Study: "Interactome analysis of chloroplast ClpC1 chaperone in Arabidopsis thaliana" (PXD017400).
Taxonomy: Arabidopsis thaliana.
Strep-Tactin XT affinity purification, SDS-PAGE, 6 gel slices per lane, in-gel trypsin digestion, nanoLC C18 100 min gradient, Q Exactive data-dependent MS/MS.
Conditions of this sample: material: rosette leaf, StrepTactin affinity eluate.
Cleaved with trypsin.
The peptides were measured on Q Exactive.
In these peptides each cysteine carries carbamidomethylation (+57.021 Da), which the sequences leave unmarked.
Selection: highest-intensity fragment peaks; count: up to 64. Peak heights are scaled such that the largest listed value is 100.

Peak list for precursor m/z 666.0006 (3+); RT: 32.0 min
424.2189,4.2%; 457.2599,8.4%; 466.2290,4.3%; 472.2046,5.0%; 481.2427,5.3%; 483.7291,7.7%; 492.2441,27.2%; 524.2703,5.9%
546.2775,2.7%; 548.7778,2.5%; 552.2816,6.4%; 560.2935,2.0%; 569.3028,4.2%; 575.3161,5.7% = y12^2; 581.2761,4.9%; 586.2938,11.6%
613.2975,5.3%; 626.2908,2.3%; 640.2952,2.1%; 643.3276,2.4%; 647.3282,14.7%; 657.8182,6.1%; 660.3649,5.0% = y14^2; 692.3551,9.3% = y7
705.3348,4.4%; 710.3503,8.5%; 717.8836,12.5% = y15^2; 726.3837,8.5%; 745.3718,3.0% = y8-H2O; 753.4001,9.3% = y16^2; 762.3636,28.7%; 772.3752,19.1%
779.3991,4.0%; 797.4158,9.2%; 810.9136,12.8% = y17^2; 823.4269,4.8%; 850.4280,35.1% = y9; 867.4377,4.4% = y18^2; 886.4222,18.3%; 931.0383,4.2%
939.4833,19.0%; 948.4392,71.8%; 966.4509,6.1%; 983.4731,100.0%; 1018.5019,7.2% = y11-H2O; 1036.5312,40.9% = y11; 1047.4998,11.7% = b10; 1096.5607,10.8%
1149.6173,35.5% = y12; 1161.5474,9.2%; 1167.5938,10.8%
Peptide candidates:
1. FDIDAN[+0.9840]GILSVSASDKGTGK, high, 98%
Chemical formula: C85H138N22O33
Theoretical neutral mass: 1994.9797 Da
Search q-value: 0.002
Precursor neutral mass: 1994.980 Da
Order taken from the database: F1-D2, G7-I8, S12-A13, S14-K20